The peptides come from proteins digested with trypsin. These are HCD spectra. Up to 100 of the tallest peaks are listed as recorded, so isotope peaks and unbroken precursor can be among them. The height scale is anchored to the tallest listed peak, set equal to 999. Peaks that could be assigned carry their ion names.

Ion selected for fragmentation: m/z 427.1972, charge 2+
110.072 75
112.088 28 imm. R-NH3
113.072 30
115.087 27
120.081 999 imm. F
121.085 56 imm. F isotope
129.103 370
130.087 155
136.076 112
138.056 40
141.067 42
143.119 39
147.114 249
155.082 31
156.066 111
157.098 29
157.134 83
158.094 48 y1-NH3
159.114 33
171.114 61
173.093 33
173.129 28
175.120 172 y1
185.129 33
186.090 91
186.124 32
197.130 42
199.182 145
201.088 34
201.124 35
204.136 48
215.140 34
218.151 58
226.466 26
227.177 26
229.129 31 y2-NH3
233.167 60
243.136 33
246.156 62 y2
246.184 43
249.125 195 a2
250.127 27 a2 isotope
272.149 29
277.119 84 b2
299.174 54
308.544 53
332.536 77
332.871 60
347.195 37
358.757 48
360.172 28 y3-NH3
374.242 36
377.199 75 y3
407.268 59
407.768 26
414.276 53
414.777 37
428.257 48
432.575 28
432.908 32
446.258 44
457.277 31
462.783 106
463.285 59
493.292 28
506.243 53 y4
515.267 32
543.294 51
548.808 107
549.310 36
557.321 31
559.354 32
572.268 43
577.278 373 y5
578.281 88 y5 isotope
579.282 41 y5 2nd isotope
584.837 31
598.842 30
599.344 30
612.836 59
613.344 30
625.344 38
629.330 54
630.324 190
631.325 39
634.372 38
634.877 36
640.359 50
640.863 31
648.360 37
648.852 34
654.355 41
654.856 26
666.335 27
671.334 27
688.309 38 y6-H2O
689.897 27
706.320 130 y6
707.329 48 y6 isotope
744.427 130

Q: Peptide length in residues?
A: A total of 7 residues.

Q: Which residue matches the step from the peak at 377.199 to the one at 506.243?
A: A residue mass of 129.043, that of glutamate (E), matches the observed gap of 129.044.

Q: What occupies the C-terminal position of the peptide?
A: The residue is arginine (R).

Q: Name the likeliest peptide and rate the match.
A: {"FEAEMAR": 0.99}